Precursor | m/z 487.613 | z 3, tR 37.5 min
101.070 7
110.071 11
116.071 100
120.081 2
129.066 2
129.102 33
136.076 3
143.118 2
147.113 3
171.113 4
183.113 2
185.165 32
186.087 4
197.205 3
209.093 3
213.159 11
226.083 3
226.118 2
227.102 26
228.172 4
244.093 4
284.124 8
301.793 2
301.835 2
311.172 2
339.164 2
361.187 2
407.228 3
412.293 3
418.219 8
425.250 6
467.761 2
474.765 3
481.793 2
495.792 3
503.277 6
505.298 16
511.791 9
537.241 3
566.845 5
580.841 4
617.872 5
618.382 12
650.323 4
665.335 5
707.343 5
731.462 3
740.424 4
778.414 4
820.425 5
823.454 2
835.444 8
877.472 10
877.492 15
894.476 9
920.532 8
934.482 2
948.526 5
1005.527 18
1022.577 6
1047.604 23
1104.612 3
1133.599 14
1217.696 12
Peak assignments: y1 at 116.071; a2 at 185.165; y2-17 at 227.102; b10 at 1047.604; b8 at 877.492; b12 at 1217.696; immonium H at 110.071; b2 at 213.159; y8^2 at 418.219; y3-17 at 284.124; y8 at 835.444; immonium Q at 101.070; b11^2 at 580.841; int LG at 171.113; b7 at 740.424; int GQ at 186.087; int VK at 228.172; b4 at 412.293; b9^2 at 495.792; y9^2 at 467.761; int LG-28 at 143.118; y2-18 at 226.118
Likeliest peptide: IVKADVNHLGLGQP (99%)
Mods: none; Theoretical neutral mass: 1459.8147 Da; Intensity explained: 55%; Protein: Pyruvate kinase (SMACR_04927, A0A8S8ZME6); Residues: 514-527; Organism: Sordaria macrospora; Observed mass: 1459.817 Da

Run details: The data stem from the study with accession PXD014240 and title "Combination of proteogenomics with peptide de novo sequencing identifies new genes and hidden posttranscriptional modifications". Sample from Sordaria macrospora. Conditions of this sample: strain: R19027 (wild type); genotype: wild type; genome: PRJNA391581; material: mycelium; time: 7 days; medium: BMM liquid medium; method: trypsin digestion, pH 8. Proteolysis: trypsin.